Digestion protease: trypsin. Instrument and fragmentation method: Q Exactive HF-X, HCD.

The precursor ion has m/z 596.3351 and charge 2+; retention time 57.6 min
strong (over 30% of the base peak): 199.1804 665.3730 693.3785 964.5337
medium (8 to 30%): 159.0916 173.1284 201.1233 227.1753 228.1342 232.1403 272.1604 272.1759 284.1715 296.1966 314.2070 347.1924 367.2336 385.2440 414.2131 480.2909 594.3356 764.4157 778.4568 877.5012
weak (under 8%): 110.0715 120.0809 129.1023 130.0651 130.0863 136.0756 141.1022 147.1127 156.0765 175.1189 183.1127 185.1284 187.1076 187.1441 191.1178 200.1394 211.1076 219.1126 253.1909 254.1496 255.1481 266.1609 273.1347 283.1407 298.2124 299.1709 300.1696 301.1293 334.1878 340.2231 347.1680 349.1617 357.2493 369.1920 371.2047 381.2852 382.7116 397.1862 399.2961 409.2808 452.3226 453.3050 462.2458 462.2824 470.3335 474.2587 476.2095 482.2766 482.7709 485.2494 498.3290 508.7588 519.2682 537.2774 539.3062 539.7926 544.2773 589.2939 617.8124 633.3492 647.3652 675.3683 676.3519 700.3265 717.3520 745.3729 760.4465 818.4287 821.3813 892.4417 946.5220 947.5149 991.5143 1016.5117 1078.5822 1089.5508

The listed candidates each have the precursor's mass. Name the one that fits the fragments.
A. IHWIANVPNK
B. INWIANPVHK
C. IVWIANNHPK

B, i.e. INWIANPVHK.

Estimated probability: 0.99
Fragment annotation: 110.07 [Imm-H], 129.10 [y1-H2O], 130.09 [y1-NH3], 147.11 [y1], 159.09 [Imm-W], 200.14 [a2], 211.11 [b2-NH3], 228.13 [b2], 266.16 [y2-H2O], 283.14 [ANP internal], 284.17 [y2], 299.17 [IAN internal], 334.19 [PVH internal], 371.20 [WIA internal], 397.19 [b3-NH3], 414.21 [b3], 462.28 [y4-H2O], 474.26 [y8-NH3^2], 480.29 [y4], 482.77 [y8^2], 485.25 [NWIA internal], 539.79 [y9^2], 594.34 [y5], 665.37 [y6], 778.46 [y7], 947.51 [y8-NH3], 964.53 [y8], 1078.58 [y9]